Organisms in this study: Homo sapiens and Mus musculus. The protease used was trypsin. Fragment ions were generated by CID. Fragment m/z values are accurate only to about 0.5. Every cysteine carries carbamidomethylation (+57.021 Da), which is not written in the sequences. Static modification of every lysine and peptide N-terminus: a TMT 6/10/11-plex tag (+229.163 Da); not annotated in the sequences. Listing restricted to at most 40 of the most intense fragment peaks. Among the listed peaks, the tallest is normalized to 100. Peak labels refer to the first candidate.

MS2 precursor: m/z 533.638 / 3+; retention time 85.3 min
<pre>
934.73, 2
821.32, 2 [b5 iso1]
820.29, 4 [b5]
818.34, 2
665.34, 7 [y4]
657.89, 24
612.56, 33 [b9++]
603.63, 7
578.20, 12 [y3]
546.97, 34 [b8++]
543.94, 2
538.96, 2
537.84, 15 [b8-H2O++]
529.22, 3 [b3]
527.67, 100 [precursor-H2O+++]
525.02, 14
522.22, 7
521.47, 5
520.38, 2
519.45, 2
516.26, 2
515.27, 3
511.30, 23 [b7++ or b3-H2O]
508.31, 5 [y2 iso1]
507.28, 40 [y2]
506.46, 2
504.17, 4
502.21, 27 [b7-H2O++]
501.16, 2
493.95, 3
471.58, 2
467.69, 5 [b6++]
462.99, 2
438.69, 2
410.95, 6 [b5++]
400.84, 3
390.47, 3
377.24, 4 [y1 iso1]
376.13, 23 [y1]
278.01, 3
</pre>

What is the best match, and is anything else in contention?
SVLQYNSAMK [99%]

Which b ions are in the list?
b3, b5, b6, b8 and b9.

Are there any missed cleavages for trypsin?
Zero missed sites.

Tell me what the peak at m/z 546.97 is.
Assignment for m/z 546.97: b8++, i.e. the first 8 residues (SVLQYNSA), charge 2+.